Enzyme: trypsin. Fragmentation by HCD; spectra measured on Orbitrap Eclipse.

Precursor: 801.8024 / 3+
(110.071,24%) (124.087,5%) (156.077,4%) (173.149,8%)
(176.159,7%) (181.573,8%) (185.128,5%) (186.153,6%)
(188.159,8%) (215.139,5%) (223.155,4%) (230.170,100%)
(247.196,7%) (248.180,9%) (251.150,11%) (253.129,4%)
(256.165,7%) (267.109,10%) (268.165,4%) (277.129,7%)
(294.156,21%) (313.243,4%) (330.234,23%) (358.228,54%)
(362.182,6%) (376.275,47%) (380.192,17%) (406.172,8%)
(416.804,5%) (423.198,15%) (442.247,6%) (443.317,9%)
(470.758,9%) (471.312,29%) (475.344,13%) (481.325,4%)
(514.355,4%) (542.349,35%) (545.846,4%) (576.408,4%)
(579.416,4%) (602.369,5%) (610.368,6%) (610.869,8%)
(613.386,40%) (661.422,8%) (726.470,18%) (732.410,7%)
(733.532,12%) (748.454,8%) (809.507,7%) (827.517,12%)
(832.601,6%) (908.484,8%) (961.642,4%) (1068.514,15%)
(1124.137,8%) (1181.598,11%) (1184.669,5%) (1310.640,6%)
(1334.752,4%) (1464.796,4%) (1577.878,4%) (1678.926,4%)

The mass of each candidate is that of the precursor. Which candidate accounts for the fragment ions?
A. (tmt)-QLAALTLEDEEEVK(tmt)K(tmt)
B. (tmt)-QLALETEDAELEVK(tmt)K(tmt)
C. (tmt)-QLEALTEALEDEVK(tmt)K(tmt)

Result: A, (tmt)-QLAALTLEDEEEVK(tmt)K(tmt).

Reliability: very high
Peaks accounted for:
int. LA	185.128
int. LT	215.139
cleaved tag	230.170
int. LAA	256.165
a1	330.234
b1	358.228
y1	376.275
y3^2	416.804
a2	443.317
b2	471.312
y4^2	481.325
a3	514.355
b3	542.349
y5^2	545.846
y6^2	610.368
y6^2 isotope	610.869
b4	613.386
b5	726.470
y2	733.532
b6-H2O	809.507
b6	827.517
y3	832.601
y4	961.642
b9	1184.669
y7	1334.752